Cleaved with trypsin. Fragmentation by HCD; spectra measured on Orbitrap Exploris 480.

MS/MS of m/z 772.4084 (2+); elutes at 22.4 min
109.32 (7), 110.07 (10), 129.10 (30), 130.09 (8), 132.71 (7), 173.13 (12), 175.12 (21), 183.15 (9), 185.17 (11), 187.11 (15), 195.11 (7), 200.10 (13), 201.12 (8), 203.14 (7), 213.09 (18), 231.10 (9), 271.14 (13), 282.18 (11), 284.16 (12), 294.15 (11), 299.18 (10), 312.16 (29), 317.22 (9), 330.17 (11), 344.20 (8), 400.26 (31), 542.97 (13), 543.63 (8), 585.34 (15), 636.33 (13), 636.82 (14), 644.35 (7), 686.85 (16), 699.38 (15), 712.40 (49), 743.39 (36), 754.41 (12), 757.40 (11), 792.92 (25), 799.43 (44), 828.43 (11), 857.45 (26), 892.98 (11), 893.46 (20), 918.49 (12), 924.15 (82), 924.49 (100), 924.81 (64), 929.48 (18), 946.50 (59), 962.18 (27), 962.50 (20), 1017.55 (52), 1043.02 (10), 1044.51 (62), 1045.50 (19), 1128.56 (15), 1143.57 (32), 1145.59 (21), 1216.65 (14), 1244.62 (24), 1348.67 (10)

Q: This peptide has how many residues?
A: Residue count: 14.

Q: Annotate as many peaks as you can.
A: 175.12 -> y1; 585.34 -> y5; 699.38 -> y6; 828.43 -> y7; 929.48 -> y8; 1044.51 -> y9; 1143.57 -> y10; 1244.62 -> y11; 187.11 -> b2; 282.18 -> b3-18

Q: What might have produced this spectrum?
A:
- VSLTVDTENEPAIR - 0.99
Apparently also in the isolation window: ETVAQAFSPTNPGVK, charge 2, m/z 773.40; its peaks: 231.10 -> b2; 330.17 -> b3; 400.26 -> y4; 712.40 -> y7; 799.43 -> y8; 946.50 -> y9; 1017.55 -> y10; 1216.65 -> y12